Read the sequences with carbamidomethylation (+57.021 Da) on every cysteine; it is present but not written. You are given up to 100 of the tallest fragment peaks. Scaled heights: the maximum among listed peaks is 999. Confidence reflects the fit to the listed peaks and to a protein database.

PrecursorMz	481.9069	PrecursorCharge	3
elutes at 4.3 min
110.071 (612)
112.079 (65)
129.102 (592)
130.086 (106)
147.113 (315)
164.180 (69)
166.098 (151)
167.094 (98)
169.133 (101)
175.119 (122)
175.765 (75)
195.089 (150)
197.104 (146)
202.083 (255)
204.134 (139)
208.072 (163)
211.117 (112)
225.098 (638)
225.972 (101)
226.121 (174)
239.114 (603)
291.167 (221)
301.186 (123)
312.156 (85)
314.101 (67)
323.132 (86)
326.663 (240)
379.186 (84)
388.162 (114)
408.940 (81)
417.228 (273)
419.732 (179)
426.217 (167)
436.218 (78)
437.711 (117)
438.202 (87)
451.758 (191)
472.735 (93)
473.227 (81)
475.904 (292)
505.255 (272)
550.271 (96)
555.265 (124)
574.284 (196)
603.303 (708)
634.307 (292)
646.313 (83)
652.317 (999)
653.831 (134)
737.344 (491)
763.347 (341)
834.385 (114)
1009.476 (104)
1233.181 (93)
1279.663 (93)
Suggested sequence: HTPVDNKPEGGHR
How sure: 0.99
PTMs: none | Chemical formula: C60H94N22O20 | Theoretical neutral mass: 1442.7015 Da | Error: -1.8 ppm | Share of listed intensity explained: 44% | Backbone bonds with an ion: 7 of 12 | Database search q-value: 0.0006 | Neutral mass: 1442.699 Da | Order not shown by the fragments: P3-V4, D5-K7, G10-H12
Annotation:
y6	652.317
y11++	603.303
Imm-H	110.071
b2	239.114
parent-H2O+++	475.904
y6-H2O	634.307
b4-H2O	417.228
y6++	326.663
y4	426.217
int(GH)	195.089
y12++	653.831
y5	555.265
y1	175.119
a2	211.117
y9	1009.476
int(GH-CO)	167.094
int(PVD)	312.156

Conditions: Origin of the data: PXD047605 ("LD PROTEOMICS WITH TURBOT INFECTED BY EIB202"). The sample derives from Scophthalmus maximus. Experimental condition: material: liver lipid droplets; time: 48 hours post-injection; treatment: PBS injection (control). Proteolysis: trypsin. Instrument: Q Exactive HF; fragmentation: HCD.